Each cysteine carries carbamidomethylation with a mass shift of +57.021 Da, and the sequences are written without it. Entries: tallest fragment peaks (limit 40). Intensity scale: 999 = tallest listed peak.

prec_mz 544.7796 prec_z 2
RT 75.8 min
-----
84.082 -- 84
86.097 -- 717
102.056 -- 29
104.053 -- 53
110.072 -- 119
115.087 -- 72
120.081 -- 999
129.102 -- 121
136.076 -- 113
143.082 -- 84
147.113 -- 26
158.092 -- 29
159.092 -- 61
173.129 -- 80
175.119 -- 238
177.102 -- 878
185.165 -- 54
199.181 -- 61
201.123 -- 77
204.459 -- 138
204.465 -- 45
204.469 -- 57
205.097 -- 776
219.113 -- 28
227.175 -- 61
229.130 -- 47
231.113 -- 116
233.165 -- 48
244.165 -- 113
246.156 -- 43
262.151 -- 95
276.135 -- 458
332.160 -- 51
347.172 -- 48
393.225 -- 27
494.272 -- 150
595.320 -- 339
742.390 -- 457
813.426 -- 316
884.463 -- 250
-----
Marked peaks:
| m/z | ion |
|---|---|
| 175.119 | y1 +R |
| 246.156 | y2 +A |
| 393.225 | y3 +F |
| 494.272 | y4 +T |
| 595.320 | y5 +T |
| 742.390 | y6 +F |
| 813.426 | y7 +A |
| 884.463 | y8 +A |
| 205.097 | b2 +GF |
| 276.135 | b3 +A |
| 347.172 | b4 +A |
| 158.092 | y1-NH3 |
| 229.130 | y2-NH3 |
| 177.102 | a2 |
| 115.087 | internal AA-CO |
| 143.082 | internal AA |
| 219.113 | internal FA |
| 120.081 | Imm-F |
Suggested sequence: GFAAFTTFAR
Posterior probability: 99%
PTMs: none
Chemical formula: C52H73N13O13
Bonds covered: 8 of 9
Order not shown by the fragments: G1-F2

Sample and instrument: Digested with trypsin. Acquisition was done on Q Exactive.